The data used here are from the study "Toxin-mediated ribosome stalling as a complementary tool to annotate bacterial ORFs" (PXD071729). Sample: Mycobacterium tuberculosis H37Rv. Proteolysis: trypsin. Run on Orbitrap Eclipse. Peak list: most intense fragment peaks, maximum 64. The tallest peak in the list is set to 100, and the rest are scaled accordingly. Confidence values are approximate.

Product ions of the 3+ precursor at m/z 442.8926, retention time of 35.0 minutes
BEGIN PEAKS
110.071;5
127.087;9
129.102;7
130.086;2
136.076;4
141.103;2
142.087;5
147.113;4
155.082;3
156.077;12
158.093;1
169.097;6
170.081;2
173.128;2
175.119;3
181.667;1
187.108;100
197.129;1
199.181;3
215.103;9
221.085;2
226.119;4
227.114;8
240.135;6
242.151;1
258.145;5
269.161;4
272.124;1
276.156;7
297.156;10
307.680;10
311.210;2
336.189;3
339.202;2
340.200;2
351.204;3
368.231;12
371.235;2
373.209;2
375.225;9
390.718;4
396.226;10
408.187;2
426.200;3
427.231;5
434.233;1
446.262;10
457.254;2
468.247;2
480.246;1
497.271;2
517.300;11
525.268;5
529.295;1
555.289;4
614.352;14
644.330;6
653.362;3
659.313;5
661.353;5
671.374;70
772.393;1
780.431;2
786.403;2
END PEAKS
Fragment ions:
| m/z | ion |
|---|---|
| 110.071 | H immonium |
| 156.077 | y1 |
| 227.114 | y2 |
| 340.200 | y3 |
| 371.235 | b3 |
| 427.231 | y4 |
| 529.295 | b5 |
| 555.289 | y6 |
| 644.330 | b6 |
| 772.393 | b7 |
Possible sequences:
1. KLETGDQGASLAH (90%)
PTMs: none
Monoisotopic mass: 1325.6575 Da
Share of listed intensity explained: 10%
Cleavages seen: 8 of 12
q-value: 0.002
Neutral mass: 1325.656 Da
Peptide ends: one end was not made by the enzyme